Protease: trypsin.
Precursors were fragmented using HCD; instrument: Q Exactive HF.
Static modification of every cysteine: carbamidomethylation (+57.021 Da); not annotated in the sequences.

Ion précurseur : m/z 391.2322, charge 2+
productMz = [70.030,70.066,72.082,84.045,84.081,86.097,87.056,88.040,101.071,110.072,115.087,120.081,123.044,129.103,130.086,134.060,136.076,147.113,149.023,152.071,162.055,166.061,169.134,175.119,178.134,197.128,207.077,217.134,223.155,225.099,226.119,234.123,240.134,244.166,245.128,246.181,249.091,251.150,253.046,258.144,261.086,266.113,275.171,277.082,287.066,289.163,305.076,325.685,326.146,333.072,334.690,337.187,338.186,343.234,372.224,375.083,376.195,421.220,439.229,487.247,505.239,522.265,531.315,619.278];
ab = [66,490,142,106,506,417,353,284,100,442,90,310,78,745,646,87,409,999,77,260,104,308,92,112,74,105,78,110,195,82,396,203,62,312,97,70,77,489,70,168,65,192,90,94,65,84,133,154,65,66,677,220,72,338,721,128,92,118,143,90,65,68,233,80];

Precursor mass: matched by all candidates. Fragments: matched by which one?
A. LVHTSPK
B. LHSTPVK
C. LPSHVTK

B - LHSTPVK. The matched b and y ions number 3 for A, 8 for B and 2 for C.

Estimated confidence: 0.99
Peak identities:
| m/z | ion |
|---|---|
| 147.113 | y1 |
| 246.181 | y2 |
| 343.234 | y3 |
| 531.315 | y5 |
| 334.690 | y6++ |
| 251.150 | b2 |
| 338.186 | b3 |
| 439.229 | b4 |
| 129.103 | y1-H2O |
| 130.086 | y1-NH3 |
| 325.685 | y6-H2O++ |
| 421.220 | b4-H2O |
| 223.155 | a2 |
| 169.134 | int(PV-CO) |
| 197.128 | int(PV) |
| 225.099 | int(HS) |
| 326.146 | int(HST) |
| 70.066 | Imm-P |
| 72.082 | Imm-V |
| 84.081 | Imm-K-NH3 |
| 86.097 | Imm-L/I |
| 110.072 | Imm-H |